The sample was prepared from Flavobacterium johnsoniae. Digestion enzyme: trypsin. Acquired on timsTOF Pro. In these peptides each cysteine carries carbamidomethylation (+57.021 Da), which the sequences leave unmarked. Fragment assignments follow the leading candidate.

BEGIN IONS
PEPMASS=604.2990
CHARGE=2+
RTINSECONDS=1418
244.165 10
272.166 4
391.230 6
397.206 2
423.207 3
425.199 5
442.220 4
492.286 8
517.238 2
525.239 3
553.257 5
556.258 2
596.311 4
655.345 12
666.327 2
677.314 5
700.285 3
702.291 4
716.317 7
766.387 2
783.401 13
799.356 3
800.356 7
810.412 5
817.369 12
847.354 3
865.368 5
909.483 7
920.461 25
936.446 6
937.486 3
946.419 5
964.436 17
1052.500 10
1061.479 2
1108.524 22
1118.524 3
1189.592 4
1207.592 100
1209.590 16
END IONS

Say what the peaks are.
ion	m/z
y2	244.165
y3	391.230
b4	425.199
y4	492.286
b5	553.257
y5	655.345
b6	716.317
y6-17	766.387
y6	783.401
b7-18	799.356
b7	817.369
y7	920.461
b8-18	946.419
b8	964.436
b9	1061.479
y9	1108.524
prec	1207.592

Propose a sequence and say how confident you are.
1. VGMHQYTFPK	near certain

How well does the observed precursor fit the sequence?
Expected m/z 604.3001; deviation -1.8 ppm.

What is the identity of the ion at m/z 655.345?
m/z 655.345 is due to y5, that is, the last 5 residues (YTFPK), charge 1+.